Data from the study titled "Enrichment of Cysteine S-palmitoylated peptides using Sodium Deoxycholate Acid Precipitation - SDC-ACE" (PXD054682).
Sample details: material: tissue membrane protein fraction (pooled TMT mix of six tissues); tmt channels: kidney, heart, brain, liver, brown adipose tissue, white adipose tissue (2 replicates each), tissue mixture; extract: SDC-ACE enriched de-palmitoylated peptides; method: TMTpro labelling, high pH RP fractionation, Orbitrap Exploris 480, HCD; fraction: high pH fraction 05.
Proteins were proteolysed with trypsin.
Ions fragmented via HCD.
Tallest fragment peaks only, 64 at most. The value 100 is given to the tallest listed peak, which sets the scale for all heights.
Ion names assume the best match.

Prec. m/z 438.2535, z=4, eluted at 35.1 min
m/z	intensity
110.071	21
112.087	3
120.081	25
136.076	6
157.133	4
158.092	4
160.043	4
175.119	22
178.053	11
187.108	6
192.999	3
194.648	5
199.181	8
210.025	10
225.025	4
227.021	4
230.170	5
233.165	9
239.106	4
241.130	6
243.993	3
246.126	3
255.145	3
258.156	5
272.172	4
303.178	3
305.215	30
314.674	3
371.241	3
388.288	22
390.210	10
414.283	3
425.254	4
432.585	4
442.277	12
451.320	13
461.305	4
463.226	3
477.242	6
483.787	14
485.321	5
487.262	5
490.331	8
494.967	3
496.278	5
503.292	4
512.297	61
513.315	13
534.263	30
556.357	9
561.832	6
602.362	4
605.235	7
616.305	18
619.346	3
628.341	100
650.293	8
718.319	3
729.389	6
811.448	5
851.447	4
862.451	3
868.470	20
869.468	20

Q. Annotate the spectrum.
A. 175.119 is y1 +R, 303.178 is y2 +Q, 390.210 is y3 +S, 477.242 is y4 +S, 534.263 is y5 +G, 483.787 is y6 2+ +K[TMTpro], 512.297 is y7 2+ +G, 561.832 is y8 2+ +V, 619.346 is y9 2+ +D, 258.156 is b2 +TR, 371.241 is b3 +L, 442.277 is b4 +A, 513.315 is b5 +A, 628.341 is b6 +D, 314.674 is b6 2+, 425.254 is b10 3+, 158.092 is y1-NH3, 503.292 is y7-H2O 2+, 241.130 is b2-NH3, 414.283 is a4, 485.321 is a5, 490.331 is internal GK[TMTpro], 112.087 is imm R-NH3, 305.215 is whole tag

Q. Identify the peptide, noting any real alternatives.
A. TRLAADVGK[TMTpro]GSSQR
Match confidence: almost certain

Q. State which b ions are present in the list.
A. b2, b3, b4, b5, b6 and b10.

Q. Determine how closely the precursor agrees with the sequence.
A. Calc. m/z 438.2527, error +1.8 ppm.